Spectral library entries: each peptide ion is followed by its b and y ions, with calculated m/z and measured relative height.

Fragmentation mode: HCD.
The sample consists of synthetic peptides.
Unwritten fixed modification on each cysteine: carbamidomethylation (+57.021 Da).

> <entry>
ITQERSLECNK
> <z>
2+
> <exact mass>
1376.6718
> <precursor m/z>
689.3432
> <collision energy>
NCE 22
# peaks
peak 1231.5736 0.44 b10
peak 1117.5306 0.29 b9
peak 957.5000 0.98 b8
peak 906.4462 0.20 y7
peak 828.4574 0.27 b7
peak 632.8011 0.55 y10++
peak 628.3413 0.22 b5
peak 582.2773 0.43 y9++
peak 550.2290 0.21 y4
peak 421.1864 1.00 y3
peak 261.1557 0.23 y2
peak 147.1128 0.20 y1
//

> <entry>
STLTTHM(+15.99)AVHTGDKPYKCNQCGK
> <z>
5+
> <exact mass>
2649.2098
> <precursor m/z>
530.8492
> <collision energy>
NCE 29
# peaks
peak 1005.4531 0.12 y17++
peak 894.3920 0.12 y7
peak 846.8827 0.19 y14++
peak 783.6893 0.50 y20+++
peak 778.3532 0.70 y13++
peak 766.2971 0.25 y6
peak 750.0067 0.36 y19+++
peak 727.8294 0.39 y12++
peak 716.3242 0.58 y18+++
peak 682.3242 0.11 b18+++
peak 670.6379 0.29 y17+++
peak 641.8052 1.00 y10++
peak 627.3008 0.46 b12++
peak 577.7577 0.29 y9++
peak 564.9242 0.23 y14+++
peak 519.2379 0.31 y13+++
peak 364.1649 0.31 y3
peak 204.1343 0.21 y2
peak 189.0870 0.82 b2
peak 147.1128 0.31 y1
//

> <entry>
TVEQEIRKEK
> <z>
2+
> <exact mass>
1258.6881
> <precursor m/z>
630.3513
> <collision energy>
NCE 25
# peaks
peak 1113.5898 0.29 b9
peak 1059.5793 0.49 y8
peak 984.5472 0.17 b8
peak 930.5367 0.28 y7
peak 856.4523 0.14 b7
peak 802.4781 0.15 y6
peak 673.4355 0.16 y5
peak 587.2672 0.12 b5
peak 579.8275 0.14 y9++
peak 560.3515 0.12 y4
peak 557.2986 0.78 b9++
peak 530.2933 1.00 y8++
peak 465.7720 0.26 y7++
peak 404.2504 0.07 y3
peak 330.1660 0.14 b3
peak 276.1554 0.15 y2
peak 201.1234 0.46 b2
peak 147.1128 0.36 y1
//

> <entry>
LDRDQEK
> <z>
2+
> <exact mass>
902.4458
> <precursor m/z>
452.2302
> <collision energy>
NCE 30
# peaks
peak 790.3690 0.63 y6
peak 276.1554 0.16 y2
peak 229.1183 0.39 b2
peak 147.1128 1.00 y1
//

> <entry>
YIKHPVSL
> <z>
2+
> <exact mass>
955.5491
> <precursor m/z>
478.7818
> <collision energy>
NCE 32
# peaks
peak 825.4617 0.02 b7
peak 793.4930 0.13 y7
peak 738.4297 0.18 b6
peak 680.4090 0.40 y6
peak 639.3613 0.11 b5
peak 552.3140 0.14 y5
peak 542.3085 0.32 b4
peak 415.2551 0.59 y4
peak 413.2345 0.09 b7++
peak 405.2496 0.06 b3
peak 397.2502 0.13 y7++
peak 369.7185 0.10 b6++
peak 340.7081 0.01 y6++
peak 320.1843 0.13 b5++
peak 318.2024 0.04 y3
peak 277.1547 0.18 b2
peak 271.6579 0.03 b4++
peak 219.1339 1.00 y2
peak 132.1019 0.37 y1
peak 110.0706 0.10 imm H
//

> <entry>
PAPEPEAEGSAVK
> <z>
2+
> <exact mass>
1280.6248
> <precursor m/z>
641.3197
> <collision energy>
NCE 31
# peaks
peak 1184.5793 0.06 y12
peak 1135.5266 0.02 b12
peak 1113.5422 0.36 y11
peak 1016.4895 0.09 y10
peak 887.4469 1.00 y9
peak 790.3941 0.05 y8
peak 661.3515 0.08 y7
peak 592.7933 0.15 y12++
peak 590.3144 0.03 y6
peak 557.2748 0.77 y11++
peak 508.7484 0.03 y10++
peak 492.2453 0.01 b5
peak 461.2718 0.06 y5
peak 444.2271 0.58 y9++
peak 395.1925 0.10 b4
peak 317.2183 0.02 y3
peak 266.1499 0.02 b3
peak 246.1812 0.02 y2
peak 169.0972 0.31 b2
peak 147.1128 0.09 y1
//